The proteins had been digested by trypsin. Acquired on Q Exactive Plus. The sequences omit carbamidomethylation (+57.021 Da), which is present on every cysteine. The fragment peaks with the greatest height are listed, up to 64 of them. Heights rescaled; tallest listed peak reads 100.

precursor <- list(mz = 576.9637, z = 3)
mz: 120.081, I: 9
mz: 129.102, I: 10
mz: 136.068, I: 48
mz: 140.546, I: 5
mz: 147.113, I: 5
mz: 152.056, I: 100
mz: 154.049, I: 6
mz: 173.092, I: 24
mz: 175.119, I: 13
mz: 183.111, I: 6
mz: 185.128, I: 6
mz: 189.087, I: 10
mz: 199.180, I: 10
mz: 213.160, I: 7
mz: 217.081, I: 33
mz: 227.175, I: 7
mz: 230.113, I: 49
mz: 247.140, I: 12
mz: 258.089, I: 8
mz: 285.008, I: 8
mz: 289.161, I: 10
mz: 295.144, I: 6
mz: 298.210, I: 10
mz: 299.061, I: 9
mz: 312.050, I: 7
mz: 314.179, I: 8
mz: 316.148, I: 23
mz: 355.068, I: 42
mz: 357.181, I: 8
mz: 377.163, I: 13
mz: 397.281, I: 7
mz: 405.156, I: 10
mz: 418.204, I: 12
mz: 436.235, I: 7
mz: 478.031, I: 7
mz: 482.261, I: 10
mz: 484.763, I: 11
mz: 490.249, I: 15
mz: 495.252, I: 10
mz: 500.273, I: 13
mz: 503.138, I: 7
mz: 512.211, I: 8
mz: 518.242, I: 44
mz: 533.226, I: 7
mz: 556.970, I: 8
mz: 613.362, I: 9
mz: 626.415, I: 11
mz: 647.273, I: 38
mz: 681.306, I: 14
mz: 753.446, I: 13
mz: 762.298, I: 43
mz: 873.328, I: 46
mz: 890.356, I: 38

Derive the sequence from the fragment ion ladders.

Precursor m/z 576.9637, charge 3+, neutral mass 1727.869 Da.

y series, C-terminal residue first, counted from water plus a proton (19.018):
y1 175.119: +156.101 = R
y2 289.161: +114.042 = N
y3 418.204: +129.043 = E
y4 533.226: +115.022 = D
y5 647.273: +114.047 = N
y6 762.298: +115.025 = D
y7 890.356: +128.058 = Q
Going from the last y ion to the whole peptide (MH+): 838.52 = a stretch of undetermined residues

The b ladder begins at 1.007 (a proton) and is read from the N-terminus:
b2 217.081: +216.074 = maybe D + T, or E + S; order not shown
b3 316.148: +99.067 = V
b5 500.273: +184.125 = maybe A + L/I; order not shown
b6 613.362: +113.089 = L/I

From b 613.362, y 890.356 and the neutral mass: 226.17 = a mass that would fit L/I + L/I

What the steps support is <216.074>V<184.125>L<226.17>QDNDENR; they leave the rest open. I and L are not distinguished.

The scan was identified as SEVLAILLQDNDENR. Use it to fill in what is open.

SE accounts for the 216.074 gap (calc. 216.075).
LA accounts for the 184.125 gap (calc. 184.121).
LL accounts for the 226.17 gap (calc. 226.168).
Calculated mass 1727.869 Da; observed 1727.869 Da.

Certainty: confident
Fragment matches:
873.33	y7-NH3
762.30	y6
647.27	y5
890.36	y7
217.08	b2
316.15	b3
500.27	b5
175.12	y1
418.20	y3
289.16	y2
189.09	a2
482.26	b5-H2O
298.21	int. LAI
613.36	b6
533.23	y4
397.28	int. VLAI